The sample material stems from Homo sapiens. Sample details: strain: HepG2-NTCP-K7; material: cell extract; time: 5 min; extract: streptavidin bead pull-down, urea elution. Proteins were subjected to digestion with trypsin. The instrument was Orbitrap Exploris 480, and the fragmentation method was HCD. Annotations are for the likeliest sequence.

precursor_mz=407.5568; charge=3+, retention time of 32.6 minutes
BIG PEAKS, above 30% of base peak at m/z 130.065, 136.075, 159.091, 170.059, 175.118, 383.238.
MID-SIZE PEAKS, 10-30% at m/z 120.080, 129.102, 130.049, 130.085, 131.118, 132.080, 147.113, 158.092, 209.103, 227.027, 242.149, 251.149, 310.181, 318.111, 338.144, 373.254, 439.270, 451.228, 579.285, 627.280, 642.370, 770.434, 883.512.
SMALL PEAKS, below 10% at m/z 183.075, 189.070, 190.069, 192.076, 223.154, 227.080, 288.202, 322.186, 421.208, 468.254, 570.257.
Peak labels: -
Peptide: unidentified